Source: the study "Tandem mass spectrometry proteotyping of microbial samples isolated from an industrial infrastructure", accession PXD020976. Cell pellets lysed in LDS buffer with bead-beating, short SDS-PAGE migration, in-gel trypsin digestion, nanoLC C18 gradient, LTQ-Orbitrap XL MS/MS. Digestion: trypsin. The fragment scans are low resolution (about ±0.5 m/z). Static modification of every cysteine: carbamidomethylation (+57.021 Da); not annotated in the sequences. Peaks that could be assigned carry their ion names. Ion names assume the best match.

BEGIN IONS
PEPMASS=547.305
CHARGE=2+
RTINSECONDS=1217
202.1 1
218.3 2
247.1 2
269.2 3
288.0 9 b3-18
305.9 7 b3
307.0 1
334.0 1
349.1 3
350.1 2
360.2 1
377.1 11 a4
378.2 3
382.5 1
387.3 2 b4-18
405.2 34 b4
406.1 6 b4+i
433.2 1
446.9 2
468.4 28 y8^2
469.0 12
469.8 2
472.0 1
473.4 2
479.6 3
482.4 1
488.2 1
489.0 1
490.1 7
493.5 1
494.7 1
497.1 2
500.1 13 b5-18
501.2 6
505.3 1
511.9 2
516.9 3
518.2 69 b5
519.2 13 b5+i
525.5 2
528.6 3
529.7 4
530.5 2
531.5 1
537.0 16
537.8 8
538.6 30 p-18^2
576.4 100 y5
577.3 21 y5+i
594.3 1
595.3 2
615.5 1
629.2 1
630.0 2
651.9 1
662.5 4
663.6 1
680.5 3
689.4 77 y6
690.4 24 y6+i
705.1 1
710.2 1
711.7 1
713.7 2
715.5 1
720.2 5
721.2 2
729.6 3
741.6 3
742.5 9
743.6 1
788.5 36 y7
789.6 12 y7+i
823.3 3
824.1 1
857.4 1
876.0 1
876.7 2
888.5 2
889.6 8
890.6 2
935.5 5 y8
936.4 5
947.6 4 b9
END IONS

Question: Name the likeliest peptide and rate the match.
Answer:
1. ASFVLPNFAK (prob. 99%)

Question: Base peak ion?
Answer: It is y5 at m/z 576.4: the last 5 residues (PNFAK), charge 1+.

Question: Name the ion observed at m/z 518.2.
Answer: The ion b5 accounts for m/z 518.2: the first 5 residues (ASFVL), charge 1+.